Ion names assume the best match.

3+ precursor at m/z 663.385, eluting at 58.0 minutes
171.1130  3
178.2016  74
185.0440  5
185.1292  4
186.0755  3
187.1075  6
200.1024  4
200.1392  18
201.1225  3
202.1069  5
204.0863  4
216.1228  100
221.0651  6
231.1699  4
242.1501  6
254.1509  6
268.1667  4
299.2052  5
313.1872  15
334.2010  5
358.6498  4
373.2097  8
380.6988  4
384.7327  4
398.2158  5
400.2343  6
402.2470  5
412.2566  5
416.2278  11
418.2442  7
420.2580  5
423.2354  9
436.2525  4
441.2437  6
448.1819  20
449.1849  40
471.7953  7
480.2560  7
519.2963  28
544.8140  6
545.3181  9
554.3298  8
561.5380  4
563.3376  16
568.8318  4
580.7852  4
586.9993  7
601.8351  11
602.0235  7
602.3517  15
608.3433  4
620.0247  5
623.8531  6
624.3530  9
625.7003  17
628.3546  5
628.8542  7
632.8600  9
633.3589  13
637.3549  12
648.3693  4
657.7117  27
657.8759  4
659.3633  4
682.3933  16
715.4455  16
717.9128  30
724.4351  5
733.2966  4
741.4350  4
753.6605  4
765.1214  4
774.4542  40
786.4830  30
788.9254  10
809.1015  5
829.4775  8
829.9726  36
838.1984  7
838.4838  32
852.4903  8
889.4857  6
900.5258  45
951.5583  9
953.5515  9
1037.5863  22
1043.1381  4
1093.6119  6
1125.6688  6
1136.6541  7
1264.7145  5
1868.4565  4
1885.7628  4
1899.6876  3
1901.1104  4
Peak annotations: 900.5258 [y9] | 774.4542 [y15²⁺] | 829.9726 [y16-NH3²⁺] | 838.4838 [y16²⁺] | 786.4830 [y8] | 717.9128 [y14²⁺] | 519.2963 [y10²⁺] | 657.7117 [prec-NH3³⁺] | 1037.5863 [y10] | 200.1392 [int. AK] | 625.7003 [y18³⁺] | 715.4455 [y7] | 682.3933 [y13²⁺] | 313.1872 [b3] | 633.3589 [y12²⁺ iso1] | 637.3549 [b12²⁺] | 601.8351 [b11²⁺] | 632.8600 [y12²⁺] | 423.2354 [b4-H2O] | 951.5583 [b9] | 624.3530 [y12-H2O²⁺ iso1] | 852.4903 [b8] | 554.3298 [b5] | 829.4775 [y16-H2O²⁺] | 1136.6541 [y11] | 602.0235 [y17³⁺] | 628.8542 [b12-H2O²⁺ iso1] | 544.8140 [b10²⁺] | 623.8531 [y12-H2O²⁺] | 441.2437 [b4] | 242.1501 [int. QL] | 628.3546 [b12-H2O²⁺] | 724.4351 [b7] | 1264.7145 [y12] | 412.2566 [int. QLAV] | 231.1699 [y2] | 608.3433 [b6-NH3] | 568.8318 [y11²⁺] | 185.1292 [int. LA] | 171.1130 [int. AV]
Leading candidate: [Acetyl]-AAKQLAVQVHNAGGTLRVL [very strong, 99%]
Theoretical neutral mass: 1987.1327 Da; Bonds covered: 13 of 18; Protein match: glycerate dehydrogenase (LOC112294925, A9RE03); Species: Physcomitrium patens; Order taken from the database: G13-R17, V18-L19

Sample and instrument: This one is from Physcomitrium patens. Recorded for this sample: material: gametophore; extract: endogenous peptides. The experiment did not involve protease digestion of the sample. Fragmentation: HCD; instrument: Q Exactive HF.